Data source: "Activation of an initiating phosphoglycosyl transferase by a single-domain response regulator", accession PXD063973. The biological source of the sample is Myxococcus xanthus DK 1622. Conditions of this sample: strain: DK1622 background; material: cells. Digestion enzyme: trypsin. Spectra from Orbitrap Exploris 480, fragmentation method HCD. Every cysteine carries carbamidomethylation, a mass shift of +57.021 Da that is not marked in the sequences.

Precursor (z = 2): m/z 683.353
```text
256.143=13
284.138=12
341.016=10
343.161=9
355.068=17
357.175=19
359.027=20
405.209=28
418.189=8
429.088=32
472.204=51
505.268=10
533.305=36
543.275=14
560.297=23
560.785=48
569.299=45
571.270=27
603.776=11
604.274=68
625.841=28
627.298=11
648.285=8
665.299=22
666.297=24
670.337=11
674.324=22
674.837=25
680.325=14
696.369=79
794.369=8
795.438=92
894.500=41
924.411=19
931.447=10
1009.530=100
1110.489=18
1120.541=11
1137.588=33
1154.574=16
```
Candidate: DLQDVVYKTER (prob. 0.99)
Modified residues: none | Matched intensity: 66% | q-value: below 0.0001 | From protein: Protein translocase subunit SecA (secA, Q1D1H8) | Location: 404-414 | Measured neutral mass: 1364.691 Da
Fragment ions: 343.161: QDV internal, 357.175: b3+, 405.209: y3+, 472.204: b4+, 505.268: y8++, 533.305: y4+, 543.275: a5+, 560.297: y9-H2O++, 560.785: y9-NH3++, 569.299: y9++, 571.270: b5+, 625.841: y10++, 670.337: b6+, 674.837: parent-NH3++, 696.369: y5+, 795.438: y6+, 894.500: y7+, 1009.530: y8+, 1137.588: y9+